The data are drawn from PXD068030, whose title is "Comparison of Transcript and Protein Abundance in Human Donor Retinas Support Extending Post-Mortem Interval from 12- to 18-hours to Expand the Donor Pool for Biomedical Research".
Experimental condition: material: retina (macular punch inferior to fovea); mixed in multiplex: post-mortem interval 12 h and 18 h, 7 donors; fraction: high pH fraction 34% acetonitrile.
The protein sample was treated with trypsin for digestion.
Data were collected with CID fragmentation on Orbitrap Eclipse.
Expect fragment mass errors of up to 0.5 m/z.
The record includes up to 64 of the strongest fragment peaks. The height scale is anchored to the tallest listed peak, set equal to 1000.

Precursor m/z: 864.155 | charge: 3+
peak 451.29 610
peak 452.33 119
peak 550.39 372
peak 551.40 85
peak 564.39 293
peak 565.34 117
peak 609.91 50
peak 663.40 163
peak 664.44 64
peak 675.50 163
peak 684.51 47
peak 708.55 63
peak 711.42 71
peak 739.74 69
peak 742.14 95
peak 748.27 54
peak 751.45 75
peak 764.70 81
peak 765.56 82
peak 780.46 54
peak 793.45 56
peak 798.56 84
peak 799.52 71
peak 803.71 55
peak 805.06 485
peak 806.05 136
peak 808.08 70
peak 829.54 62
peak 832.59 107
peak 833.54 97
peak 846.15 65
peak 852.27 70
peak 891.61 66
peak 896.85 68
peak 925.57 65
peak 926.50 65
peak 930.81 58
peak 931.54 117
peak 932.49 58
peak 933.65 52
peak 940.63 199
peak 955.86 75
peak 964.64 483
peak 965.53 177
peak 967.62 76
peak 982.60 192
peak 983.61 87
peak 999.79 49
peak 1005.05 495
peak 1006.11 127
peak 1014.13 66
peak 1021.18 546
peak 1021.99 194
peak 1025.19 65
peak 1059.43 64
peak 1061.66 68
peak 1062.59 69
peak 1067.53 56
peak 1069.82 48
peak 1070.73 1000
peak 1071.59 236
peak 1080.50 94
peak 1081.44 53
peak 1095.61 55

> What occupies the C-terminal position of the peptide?
K, that is, lysine.

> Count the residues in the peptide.
17 residues.

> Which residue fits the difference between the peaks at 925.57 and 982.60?
Peak-to-peak difference 57.03; matches glycine (G), residue mass 57.02.

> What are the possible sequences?
(+304.21)-IM(+15.99)C(+57.02)EILSSLQIGDFLVK(+304.21), probability 99%

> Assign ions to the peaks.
{"b16 2+": 1070.73, "y1": 451.29, "b15 2+": 1021.18, "b11 2+": 805.06, "b14 2+": 964.64, "y2": 550.39, "y6": 982.60, "b9-H2O 2+": 675.50, "y3": 663.40, "y1 isotope": 452.33, "b6": 1080.50, "y6 isotope": 983.61, "y2 isotope": 551.40, "b5": 967.62, "b6-H2O": 1062.59, "y5": 925.57, "y3 isotope": 664.44, "y7": 1095.61, "b6 isotope": 1081.44}

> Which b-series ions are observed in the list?
b5, b6, b11, b14, b15 and b16.

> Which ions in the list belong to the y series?
y1, y2, y3, y5, y6 and y7.

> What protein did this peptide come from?
Histidine--tRNA ligase, cytoplasmic (HARS1, P12081), residues 194 to 210.

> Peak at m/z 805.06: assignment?
m/z 805.06: b11 2+, the first 11 residues (IMCEILSSLQI), charge 2+.